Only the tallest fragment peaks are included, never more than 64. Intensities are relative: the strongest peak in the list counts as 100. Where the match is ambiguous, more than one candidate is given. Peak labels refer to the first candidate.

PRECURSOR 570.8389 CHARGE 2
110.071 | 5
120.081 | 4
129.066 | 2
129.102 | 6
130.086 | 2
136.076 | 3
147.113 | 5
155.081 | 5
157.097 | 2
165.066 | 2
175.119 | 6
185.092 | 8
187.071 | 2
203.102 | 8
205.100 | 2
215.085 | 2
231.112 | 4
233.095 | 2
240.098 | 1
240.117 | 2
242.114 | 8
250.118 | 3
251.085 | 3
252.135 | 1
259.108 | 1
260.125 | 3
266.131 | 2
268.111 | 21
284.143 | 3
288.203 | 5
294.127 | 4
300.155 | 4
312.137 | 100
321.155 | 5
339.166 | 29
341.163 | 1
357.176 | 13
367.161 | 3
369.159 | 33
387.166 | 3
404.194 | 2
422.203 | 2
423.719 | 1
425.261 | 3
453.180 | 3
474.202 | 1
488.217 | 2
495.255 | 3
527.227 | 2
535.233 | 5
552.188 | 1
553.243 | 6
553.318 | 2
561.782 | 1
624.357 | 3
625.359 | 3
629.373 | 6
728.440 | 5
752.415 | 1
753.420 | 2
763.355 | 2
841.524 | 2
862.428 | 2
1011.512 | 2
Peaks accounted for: y1 175.119, b2 187.071, b3 300.155, y6 629.373, y7 728.440, y8 841.524
Peptide: GELLVGTPAKR
Assignment confidence: 65%
Alternative assignments: other (confidence 35%)

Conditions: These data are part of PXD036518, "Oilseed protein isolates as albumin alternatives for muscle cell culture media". Recorded for this sample: organism: Brassica napus; material: rapeseed protein isolate; extract: alkaline extraction, acid precipitation, soluble at pH 7.2, ultrafiltration 3 kDa. Peptides were produced with trypsin as the protease. The spectra come from Orbitrap Exploris 480, and fragmentation was by HCD.